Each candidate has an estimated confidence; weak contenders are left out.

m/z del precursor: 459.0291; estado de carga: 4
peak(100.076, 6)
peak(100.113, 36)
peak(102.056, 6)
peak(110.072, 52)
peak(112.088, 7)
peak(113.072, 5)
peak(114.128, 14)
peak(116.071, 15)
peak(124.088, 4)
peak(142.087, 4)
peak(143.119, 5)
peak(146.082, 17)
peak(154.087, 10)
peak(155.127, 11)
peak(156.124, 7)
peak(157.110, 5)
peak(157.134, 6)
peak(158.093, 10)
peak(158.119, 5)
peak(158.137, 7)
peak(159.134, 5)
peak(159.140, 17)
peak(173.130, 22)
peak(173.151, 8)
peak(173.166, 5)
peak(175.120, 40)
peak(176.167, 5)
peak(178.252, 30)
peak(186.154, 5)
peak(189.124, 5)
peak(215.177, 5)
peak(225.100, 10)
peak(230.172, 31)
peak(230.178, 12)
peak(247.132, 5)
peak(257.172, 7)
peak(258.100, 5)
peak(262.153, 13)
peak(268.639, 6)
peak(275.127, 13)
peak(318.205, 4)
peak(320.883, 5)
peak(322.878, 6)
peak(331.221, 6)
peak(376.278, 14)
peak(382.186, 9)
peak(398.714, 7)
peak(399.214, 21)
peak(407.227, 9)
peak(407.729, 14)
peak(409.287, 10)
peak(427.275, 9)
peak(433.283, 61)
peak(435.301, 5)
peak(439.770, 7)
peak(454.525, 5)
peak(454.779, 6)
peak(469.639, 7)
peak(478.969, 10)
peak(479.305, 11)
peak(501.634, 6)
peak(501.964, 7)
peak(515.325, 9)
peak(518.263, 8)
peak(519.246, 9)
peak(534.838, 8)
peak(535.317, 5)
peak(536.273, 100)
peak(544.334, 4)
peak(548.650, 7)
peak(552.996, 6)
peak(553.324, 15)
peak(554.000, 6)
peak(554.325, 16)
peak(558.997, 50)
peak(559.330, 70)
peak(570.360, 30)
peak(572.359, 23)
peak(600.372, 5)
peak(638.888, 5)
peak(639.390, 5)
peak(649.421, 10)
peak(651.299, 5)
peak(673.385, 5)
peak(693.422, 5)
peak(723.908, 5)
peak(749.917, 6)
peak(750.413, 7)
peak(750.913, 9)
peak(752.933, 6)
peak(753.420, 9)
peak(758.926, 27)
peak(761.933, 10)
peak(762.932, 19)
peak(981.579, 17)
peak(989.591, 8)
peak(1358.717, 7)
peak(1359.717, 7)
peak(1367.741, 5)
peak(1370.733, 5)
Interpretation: (tmt)-THK(tmt)K(tmt)DHHSR
Match confidence: high, 99%
Other possibilities: none close
Modifications: a TMT 6/10/11-plex tag on the N-terminus, a TMT 6/10/11-plex tag on K3 and a TMT 6/10/11-plex tag on K4
Chemical formula: C71[13C]12H136N23[15N]3O20
Matched intensity: 34%
From protein: Small ribosomal subunit protein uS15 (rpsO, Q24UJ1)
Organism: Desulfitobacterium hafniense
Observed mass: 1832.087 Da
Fragment assignments:
  110.072 immonium H
  112.088 immonium R-NH3
  157.110 y1-H2O
  158.093 y1-NH3
  175.120 y1
  230.172 intact tag
  262.153 y2
  268.639 y4++
  331.221 b1
  382.186 y3-NH3
  399.214 y3
  433.283 b5+++
  454.525 precursor-H2O++++
  454.779 precursor-NH3++++
  478.969 b6+++
  479.305 b6+++ M+1
  501.634 y8+++
  501.964 y8+++ M+1
  518.263 y4-H2O
  519.246 y4-NH3
  536.273 y4
  649.421 b5++
  651.299 y5

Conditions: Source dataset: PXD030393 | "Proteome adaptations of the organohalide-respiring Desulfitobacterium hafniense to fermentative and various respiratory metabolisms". Species sampled: Desulfitobacterium hafniense DCB-2. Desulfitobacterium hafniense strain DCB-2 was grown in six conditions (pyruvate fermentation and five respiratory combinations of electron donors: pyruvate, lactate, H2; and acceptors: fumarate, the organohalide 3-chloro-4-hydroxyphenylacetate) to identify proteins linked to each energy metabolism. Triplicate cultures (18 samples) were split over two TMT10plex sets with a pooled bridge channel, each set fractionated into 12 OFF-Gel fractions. Sample details: strain: DCB-2; material: cells; extract: OFF-Gel peptide fraction; fraction: 12. Enzymatic digestion was performed using trypsin. Note that the data were acquired on Orbitrap Fusion Lumos with HCD fragmentation.